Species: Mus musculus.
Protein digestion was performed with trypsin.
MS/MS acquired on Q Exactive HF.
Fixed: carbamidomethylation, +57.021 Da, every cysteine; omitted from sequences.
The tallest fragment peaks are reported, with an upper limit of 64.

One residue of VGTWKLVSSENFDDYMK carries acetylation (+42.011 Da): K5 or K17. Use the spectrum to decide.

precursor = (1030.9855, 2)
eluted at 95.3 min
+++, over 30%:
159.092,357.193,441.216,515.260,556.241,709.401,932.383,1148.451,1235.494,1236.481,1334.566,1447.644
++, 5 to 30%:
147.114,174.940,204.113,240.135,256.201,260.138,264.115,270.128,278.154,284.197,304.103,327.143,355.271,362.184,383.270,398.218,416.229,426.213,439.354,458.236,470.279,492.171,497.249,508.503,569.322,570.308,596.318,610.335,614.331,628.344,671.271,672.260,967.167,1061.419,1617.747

site: K5 | peptide: VGTWK(+42.01)LVSSENFDDYMK. Ion evidence (y10+ at 1235.494, y11+ at 1334.566 and y12+ at 1447.644) fits K5, not K17.

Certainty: near certain
Ions assigned: 147.114: y1+; 159.092: immonium W; 240.135: b3-H2O+; 256.201: int K(+42.01)L-CO; 278.154: y2+; 284.197: int K(+42.01)L; 357.193: int WK(+42.01); 426.213: b4-H2O+; 441.216: y3+; 470.279: int WK(+42.01)L; 492.171: int NFDD; 515.260: int GTWK(+42.01); 556.241: y4+; 596.318: b5-H2O+; 614.331: b5+; 671.271: y5+; 709.401: b6-H2O+; 932.383: y7+; 1061.419: y8+; 1148.451: y9+; 1235.494: y10+; 1334.566: y11+; 1447.644: y12+; 1617.747: y13+